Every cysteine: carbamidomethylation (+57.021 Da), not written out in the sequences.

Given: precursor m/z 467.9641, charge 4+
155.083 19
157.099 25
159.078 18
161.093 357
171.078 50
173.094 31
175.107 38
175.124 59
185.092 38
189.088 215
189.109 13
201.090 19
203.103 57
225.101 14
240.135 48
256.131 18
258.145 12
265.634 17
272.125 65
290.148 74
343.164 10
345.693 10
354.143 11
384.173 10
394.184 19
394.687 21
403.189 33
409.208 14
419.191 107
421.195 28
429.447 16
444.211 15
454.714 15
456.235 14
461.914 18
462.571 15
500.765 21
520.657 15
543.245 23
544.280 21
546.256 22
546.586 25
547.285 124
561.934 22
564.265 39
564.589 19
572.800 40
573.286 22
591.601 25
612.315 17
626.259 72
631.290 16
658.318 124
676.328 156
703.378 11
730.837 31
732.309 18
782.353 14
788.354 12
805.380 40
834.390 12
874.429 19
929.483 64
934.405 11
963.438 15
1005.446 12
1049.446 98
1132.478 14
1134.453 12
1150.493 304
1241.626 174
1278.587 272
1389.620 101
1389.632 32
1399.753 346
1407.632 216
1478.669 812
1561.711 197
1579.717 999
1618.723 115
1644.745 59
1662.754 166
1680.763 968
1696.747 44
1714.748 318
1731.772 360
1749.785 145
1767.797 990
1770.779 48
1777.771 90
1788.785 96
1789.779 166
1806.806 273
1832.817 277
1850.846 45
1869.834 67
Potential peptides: {"TSTTAEKTDEEEKEDR": "99%"}
Mods: none
Chemical formula: C73H121N21O36
Calculated mass: 1867.8283 Da
Cleavages seen: 12 of 15
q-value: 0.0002
Protein match: ATP-dependent RNA helicase DDX19A (DDX19A, Q9NUU7)
Protein positions: 40-55
Measured neutral mass: 1867.827 Da
Peak labels:
1579.72 → b14
1767.80 → y15
1680.76 → y14
1478.67 → y12
161.09 → a2
1150.49 → y9
1278.59 → y10
1407.63 → y11
189.09 → b2
1662.75 → y14-H2O
676.33 → y5
1749.79 → y15-H2O
547.29 → y4
658.32 → y5-H2O
419.19 → y3
1389.62 → y11-H2O
1049.45 → y8
290.15 → y2
272.13 → b3-H2O
203.10 → int(TT)
171.08 → b2-H2O
240.14 → int(EK-H2O)
805.38 → y6
175.11 → int(TT-CO)
185.09 → int(TT-H2O)
403.19 → y6++
730.84 → y12-H2O++
173.09 → int(TA)
155.08 → int(TA-H2O)
394.18 → y6-H2O++
201.09 → int(AE)
265.63 → y4-NH3++
631.29 → y10-NH3++
444.21 → b5-H2O
1132.48 → y9-H2O
258.15 → int(EK)
788.35 → y6-NH3
384.17 → y9+++

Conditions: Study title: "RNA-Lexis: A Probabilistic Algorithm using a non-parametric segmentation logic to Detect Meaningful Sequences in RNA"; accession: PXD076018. Taxon: Homo sapiens. Peptides were produced with trypsin as the protease. The instrument in this experiment was Orbitrap Exploris 480. Peaks come from MaxQuant's processed lists, in which most multiply charged fragments are given as 1+.